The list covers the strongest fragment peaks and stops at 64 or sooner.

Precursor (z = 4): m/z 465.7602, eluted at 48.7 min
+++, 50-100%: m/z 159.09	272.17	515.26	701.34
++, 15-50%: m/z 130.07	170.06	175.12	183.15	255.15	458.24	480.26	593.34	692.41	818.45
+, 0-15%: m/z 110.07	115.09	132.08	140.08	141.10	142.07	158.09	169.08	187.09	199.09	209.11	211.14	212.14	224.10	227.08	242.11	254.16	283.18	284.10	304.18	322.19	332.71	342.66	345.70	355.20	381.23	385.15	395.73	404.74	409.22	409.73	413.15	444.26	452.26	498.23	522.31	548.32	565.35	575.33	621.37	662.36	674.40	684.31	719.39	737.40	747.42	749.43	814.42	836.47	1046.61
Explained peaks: 272.17 = y2; 515.26 = y5; 159.09 = Imm-W; 701.34 = y6; 255.15 = y2-NH3; 818.45 = b9-H2O; 593.34 = b6; 175.12 = y1; 692.41 = b7; 183.15 = int PI-CO; 458.24 = y4; 480.26 = b5; 836.47 = b9; 342.66 = y6-NH3^2; 814.42 = y7; 409.22 = b4; 211.14 = int PI; 110.07 = Imm-H; 749.43 = b8; 242.11 = int GSP; 565.35 = a6; 575.33 = b6-H2O; 158.09 = y1-NH3; 322.19 = int LHA; 409.73 = b9-H2O^2; 254.16 = y2-H2O; 452.26 = a5; 381.23 = a4; 209.11 = int HA; 224.10 = int GSP-H2O; 1046.61 = b11; 684.31 = y6-NH3; 674.40 = b7-H2O; 355.20 = int GSPI; 498.23 = y5-NH3
Call: ASLHALVGSPIIWGGEPR (firm)
Mods: none | Monoisotopic mass: 1859.0054 Da | Cleavages seen: 12 of 17 | Precursor neutral mass: 1859.012 Da

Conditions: Sample organism: Homo sapiens. The protein sample was treated with trypsin for digestion. Ion dissociation was performed by HCD.